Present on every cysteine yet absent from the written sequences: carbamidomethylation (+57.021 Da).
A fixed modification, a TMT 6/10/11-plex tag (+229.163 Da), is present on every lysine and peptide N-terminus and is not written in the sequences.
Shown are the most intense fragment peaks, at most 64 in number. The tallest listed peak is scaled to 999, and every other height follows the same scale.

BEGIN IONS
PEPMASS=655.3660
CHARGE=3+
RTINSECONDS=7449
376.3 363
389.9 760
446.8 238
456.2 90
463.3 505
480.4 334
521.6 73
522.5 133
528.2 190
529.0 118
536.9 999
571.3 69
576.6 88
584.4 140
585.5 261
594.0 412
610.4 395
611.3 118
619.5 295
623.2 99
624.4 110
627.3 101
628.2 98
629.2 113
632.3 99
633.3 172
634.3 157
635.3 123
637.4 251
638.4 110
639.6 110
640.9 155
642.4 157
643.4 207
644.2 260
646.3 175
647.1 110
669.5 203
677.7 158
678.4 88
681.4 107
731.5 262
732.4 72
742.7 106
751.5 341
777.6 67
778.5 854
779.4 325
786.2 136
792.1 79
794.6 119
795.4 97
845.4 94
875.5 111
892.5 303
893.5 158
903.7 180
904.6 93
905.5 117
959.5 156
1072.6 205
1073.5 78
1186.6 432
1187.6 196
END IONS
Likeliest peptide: TETAVNNLNPAFSK
Confidence: secure, 99%
Other contenders: nothing close
Monoisotopic mass: 1963.0780 Da | Protein match: Copine-2 (Cpne2, P59108) | Residues: 64-77 | Protein's organism: Mus musculus | Neutral mass: 1963.076 Da
Fragment annotation:
376.3 y1
463.3 y2
610.4 y3
681.4 y4
778.5 y5
389.9 y5 2+
892.5 y6
446.8 y6 2+
632.3 b4
731.5 b5
845.4 b6
959.5 b7
480.4 b7 2+
1072.6 b8
536.9 b8 2+
1186.6 b9
594.0 b9 2+
642.4 b10 2+
751.5 b12 2+
875.5 y6-NH3
633.3 b10-H2O 2+
611.3 y3 isotope
732.4 b5 isotope
779.4 y5 isotope
893.5 y6 isotope
1073.5 b8 isotope
1187.6 b9 isotope

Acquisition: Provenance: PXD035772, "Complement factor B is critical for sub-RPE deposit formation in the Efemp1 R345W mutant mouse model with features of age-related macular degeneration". Organism(s): Mus musculus. Cleaved with trypsin. The peptide ions were fragmented by CID; the mass spectrometer was Orbitrap Fusion Lumos. Fragment masses are of low resolution, good to about 0.5 m/z.